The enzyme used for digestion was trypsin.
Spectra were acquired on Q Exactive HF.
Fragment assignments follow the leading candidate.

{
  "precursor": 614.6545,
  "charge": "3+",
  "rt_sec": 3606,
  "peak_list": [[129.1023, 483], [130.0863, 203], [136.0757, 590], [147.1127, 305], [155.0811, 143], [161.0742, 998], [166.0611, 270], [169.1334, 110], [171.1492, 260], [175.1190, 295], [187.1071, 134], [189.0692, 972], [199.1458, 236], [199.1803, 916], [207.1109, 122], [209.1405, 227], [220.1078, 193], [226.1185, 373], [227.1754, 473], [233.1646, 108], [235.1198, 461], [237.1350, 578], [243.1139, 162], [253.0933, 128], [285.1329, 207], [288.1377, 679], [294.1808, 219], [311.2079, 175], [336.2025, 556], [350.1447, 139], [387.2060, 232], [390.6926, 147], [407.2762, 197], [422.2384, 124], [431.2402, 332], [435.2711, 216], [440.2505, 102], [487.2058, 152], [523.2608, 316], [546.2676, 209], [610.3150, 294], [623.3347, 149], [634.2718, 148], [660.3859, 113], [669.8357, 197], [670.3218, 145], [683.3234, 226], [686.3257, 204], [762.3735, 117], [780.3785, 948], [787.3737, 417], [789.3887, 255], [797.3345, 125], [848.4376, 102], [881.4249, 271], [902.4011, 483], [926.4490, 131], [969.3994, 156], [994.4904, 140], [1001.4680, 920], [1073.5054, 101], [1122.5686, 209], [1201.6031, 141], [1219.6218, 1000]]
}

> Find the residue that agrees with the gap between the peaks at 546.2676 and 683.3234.
Here the gap is 137.0558, a match for histidine (H) with its residue mass of 137.0589.

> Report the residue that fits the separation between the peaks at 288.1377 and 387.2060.
Difference 99.0683, in line with valine (V) (residue mass 99.0684).

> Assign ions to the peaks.
147.1127 is y1 +K, 294.1808 is y2 +F, 431.2402 is y3 +H, 546.2676 is y4 +D, 683.3234 is y5 +H, 780.3785 is y6 +P, 390.6926 is y6 2+, 881.4249 is y7 +T, 1122.5686 is y10 +GAI, 1219.6218 is y11 +P, 610.3150 is y11 2+, 189.0692 is b2 +GM, 288.1377 is b3 +V, 387.2060 is b4 +V, 623.3347 is b6 +VH, 848.4376 is b9 +PGA, 129.1023 is y1-H2O, 130.0863 is y1-NH3, 762.3735 is y6-H2O, 1201.6031 is y11-H2O, 669.8357 is y12-H2O 2+, 161.0742 is a2, 155.0811 is internal-PG, 171.1492 is internal-VV-CO, 199.1458 is internal-VV, 209.1405 is internal-VH-CO, 226.1185 is internal-PGA, 235.1198 is internal-HP, 237.1350 is internal-VH, 253.0933 is internal-HD, 285.1329 is internal-HF, 336.2025 is internal-VVH, 350.1447 is internal-PHD, 435.2711 is internal-VVVH, 440.2505 is internal-PGAIT, 487.2058 is internal-PHDH, 634.2718 is internal-PHDHF

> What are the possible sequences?
GMVVVHPGAITPHDHFK
Match probability: 99%
Probably co-isolated: IIVDTYGGYAR [z=2] - 175.1190 is y1, 227.1754 is b2, 523.2608 is y5, 686.3257 is y6, 787.3737 is y7, 902.4011 is y8, 1001.4680 is y9